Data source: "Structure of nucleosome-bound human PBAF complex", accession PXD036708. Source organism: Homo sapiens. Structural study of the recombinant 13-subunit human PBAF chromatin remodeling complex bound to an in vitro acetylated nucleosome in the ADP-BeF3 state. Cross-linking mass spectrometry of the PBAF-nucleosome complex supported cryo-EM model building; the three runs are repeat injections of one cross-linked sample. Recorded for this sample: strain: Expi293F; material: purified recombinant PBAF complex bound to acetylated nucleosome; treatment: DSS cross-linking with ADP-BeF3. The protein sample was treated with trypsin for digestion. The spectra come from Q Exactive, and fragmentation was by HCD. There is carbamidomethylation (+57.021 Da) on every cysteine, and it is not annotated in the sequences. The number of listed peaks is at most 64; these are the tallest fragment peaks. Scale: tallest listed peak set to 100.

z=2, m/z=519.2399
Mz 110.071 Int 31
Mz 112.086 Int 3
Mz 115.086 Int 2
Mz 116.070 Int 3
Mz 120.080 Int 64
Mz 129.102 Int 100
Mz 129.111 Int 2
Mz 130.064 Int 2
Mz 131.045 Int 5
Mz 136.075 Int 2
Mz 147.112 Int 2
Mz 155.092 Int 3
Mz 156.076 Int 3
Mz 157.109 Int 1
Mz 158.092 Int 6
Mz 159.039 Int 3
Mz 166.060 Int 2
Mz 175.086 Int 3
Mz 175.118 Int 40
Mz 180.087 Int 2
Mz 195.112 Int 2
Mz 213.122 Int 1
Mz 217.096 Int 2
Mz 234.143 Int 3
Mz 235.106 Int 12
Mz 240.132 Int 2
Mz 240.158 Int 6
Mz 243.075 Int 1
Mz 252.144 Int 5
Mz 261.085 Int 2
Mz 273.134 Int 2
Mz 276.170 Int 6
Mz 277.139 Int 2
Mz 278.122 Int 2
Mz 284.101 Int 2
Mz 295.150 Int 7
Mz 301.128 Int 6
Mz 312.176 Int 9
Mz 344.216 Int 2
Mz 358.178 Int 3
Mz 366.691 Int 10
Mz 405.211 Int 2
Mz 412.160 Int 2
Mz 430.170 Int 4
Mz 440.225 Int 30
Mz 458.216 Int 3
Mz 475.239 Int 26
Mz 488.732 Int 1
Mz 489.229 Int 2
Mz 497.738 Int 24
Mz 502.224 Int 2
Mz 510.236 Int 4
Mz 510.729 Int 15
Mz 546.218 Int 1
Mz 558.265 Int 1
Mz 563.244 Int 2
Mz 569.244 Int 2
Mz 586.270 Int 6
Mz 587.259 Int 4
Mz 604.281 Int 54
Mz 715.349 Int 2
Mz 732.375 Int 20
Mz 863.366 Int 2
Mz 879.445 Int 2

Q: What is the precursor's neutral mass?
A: Taking the proton mass 1.00728 off the m/z and then multiplying by 2 gives 1036.465 Da.

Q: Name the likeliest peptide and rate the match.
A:
1) (carb)-DFKEYHR | probable

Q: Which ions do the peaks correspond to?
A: 175.12 y1 +R, 312.18 y2 +H, 475.24 y3 +Y, 604.28 y4 +E, 732.38 y5 +K, 366.69 y5++, 879.45 y6 +F, 440.23 y6++, 159.04 b1 +(carb)-D, 563.24 b4 +FKE, 863.37 b6 +YH, 157.11 y1-H2O, 158.09 y1-NH3, 295.15 y2-NH3, 458.22 y3-NH3, 586.27 y4-H2O, 587.26 y4-NH3, 715.35 y5-NH3, 358.18 y5-NH3++, 546.22 b4-NH3, 131.05 a1, 510.24 precursor-H2O++, 510.73 precursor-NH3++, 273.13 int(YH-CO), 276.17 int(FK), 301.13 int(YH), 405.21 int(FKE), 412.16 int(EYH-H2O), 430.17 int(EYH), 558.27 int(KEYH), 110.07 H immonium, 112.09 R-NH3 immonium, 120.08 F immonium, 136.08 Y immonium

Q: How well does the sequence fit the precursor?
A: The calculated m/z is 519.2436, so the error is -7.1 ppm.

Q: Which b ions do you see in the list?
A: b1, b4 and b6.

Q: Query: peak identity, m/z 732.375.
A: m/z 732.375: y5, the last 5 residues (KEYHR), charge 1+.

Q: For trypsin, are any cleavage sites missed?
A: 1, on the C-terminal side of K3.